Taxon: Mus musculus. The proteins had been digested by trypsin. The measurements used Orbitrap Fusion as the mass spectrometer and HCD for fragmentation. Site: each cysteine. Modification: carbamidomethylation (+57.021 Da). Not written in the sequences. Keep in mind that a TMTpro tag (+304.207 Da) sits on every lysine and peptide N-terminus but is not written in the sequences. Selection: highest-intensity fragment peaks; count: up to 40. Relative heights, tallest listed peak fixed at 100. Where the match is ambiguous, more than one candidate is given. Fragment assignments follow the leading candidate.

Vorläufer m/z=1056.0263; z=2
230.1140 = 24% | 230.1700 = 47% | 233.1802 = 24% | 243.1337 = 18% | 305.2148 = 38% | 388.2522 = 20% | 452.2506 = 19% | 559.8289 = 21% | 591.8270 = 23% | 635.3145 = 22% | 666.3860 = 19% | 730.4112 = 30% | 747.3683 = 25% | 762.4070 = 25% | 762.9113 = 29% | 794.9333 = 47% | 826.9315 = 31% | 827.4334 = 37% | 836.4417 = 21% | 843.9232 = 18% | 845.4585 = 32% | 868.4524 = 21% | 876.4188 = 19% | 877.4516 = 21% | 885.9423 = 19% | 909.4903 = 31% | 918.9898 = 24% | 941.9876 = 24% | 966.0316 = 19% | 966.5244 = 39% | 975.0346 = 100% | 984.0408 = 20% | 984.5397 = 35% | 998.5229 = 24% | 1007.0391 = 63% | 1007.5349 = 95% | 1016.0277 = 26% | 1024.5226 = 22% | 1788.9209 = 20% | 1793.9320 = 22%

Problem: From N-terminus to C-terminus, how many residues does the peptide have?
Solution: 12 residues long.

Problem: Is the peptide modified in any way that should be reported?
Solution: Yes, this peptide carries oxidation on M1 and phosphorylation on S3.

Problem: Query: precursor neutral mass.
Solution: That works out to 2110.038 Da: (m/z − 1.00728) × 2.

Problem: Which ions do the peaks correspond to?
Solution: 452.2506 = b1, 747.3683 = b7^2, 243.1337 = y2-NH3, 635.3145 = b3-H3PO4, 762.4070 = b8-H3PO4^2, 826.9315 = b9-H3PO4^2, 877.4516 = b10-H3PO4^2, 1007.0391 = prec-H3PO4^2, 305.2148 = intact tag, 762.9113 = b8-H3PO4^2 iso1, 827.4334 = b9-H3PO4^2 iso1, 1007.5349 = prec-H3PO4^2 iso1

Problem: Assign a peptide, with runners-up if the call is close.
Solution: M[+15.9949]NS[+79.9663]KDNVQETQI
Reliability: high

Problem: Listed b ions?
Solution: b1 and b7.